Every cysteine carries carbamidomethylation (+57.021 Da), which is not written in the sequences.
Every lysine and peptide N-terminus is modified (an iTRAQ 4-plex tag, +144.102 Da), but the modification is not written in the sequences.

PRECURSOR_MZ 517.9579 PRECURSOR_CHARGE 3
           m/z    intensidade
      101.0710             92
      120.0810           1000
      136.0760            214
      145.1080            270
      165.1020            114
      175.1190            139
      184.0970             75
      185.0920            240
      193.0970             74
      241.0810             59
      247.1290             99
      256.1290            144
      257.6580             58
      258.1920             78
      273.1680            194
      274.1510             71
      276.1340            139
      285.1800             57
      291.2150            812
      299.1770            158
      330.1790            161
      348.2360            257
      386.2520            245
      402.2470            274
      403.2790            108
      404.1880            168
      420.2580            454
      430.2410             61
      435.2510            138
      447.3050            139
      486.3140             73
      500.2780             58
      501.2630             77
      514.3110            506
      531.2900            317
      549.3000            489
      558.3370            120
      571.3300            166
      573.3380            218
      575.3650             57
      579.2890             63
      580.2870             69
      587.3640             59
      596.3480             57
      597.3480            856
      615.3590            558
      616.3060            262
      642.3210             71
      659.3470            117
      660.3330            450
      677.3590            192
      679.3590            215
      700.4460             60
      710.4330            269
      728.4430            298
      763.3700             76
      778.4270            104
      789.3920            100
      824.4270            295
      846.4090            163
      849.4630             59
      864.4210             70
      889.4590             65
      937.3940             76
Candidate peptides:
1) QLQTLFQEEK [confident]
Monoisotopic mass: 1550.8548 Da | Explained intensity: 64% | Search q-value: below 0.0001 | Source protein: UDP-glucose:glycoprotein glucosyltransferase 1 (Uggt1, Q6P5E4) | Position in protein: 1522-1531 | Order not fixed by the main ion series: none
Marked peaks:
120.0810 Imm-F
597.3480 b(4)-H2O
291.2150 y(1)
615.3590 b(4)
514.3110 b(3)
549.3000 y(3)
420.2580 y(2)
660.3330 y(4)-NH3
531.2900 y(3)-H2O
728.4430 b(5)
824.4270 y(5)
402.2470 y(2)-H2O
145.1080 tag ion
710.4330 b(5)-H2O
386.2520 b(2)
273.1680 b(1)
677.3590 y(4)
330.1790 y(4)-H2O(2+)
276.1340 internal FQ
659.3470 y(4)-H2O
101.0710 Imm-Q
486.3140 a(3)
700.4460 a(5)
587.3640 a(4)

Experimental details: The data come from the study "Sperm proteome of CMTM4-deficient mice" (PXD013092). The sample analysed here came from Mus musculus. The sample: material: sperm; itraq mix: Cmtm4 knockout and wild type. Protease: trypsin. MS used: Q Exactive.